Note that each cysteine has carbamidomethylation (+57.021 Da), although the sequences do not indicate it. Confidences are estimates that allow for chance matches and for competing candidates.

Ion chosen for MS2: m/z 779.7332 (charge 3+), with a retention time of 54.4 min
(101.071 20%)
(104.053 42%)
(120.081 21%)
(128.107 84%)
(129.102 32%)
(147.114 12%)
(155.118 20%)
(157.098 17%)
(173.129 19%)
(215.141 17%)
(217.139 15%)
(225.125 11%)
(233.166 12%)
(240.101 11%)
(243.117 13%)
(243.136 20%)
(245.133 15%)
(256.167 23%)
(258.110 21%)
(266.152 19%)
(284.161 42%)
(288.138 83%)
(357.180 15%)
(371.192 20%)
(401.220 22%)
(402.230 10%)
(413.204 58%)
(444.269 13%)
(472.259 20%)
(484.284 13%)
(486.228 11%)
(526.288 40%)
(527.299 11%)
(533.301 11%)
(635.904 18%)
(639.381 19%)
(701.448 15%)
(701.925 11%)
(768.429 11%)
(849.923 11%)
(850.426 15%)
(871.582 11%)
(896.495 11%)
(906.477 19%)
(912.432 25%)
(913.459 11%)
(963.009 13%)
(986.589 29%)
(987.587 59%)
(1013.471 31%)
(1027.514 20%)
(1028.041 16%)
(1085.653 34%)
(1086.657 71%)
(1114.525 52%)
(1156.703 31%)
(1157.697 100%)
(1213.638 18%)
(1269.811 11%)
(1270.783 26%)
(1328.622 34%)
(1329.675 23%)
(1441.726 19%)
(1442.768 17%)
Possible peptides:
- (+42.01)-IQEIIEQLDVTTSEYEKEK, confident, 99%
Mods: acetylation on the N-terminus
Intensity explained: 39%
Protein match: 60 kDa heat shock protein, mitochondrial (HSPD1, P10809)
Organism: Homo sapiens
Neutral mass: 2336.178 Da
Identified fragments:
| m/z | ion |
|---|---|
| 101.071 | imm(Q) |
| 128.107 | a1 |
| 129.102 | y1-H2O |
| 147.114 | y1 |
| 256.167 | a2 |
| 266.152 | b2-H2O |
| 284.161 | b2 |
| 357.180 | int(QLD) |
| 371.192 | int(QEI) |
| 413.204 | b3 |
| 526.288 | b4 |
| 533.301 | y4 |
| 639.381 | b5 |
| 849.923 | y14++ |
| 850.426 | y14++ 13C |
| 912.432 | y7 |
| 963.009 | y16++ |
| 1013.471 | y8 |
| 1027.514 | y17++ |
| 1114.525 | y9 |
| 1328.622 | y11 |
| 1441.726 | y12 |

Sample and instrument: The sample was sourced from Homo sapiens. The proteins were cleaved with trypsin. Dissociation method: HCD.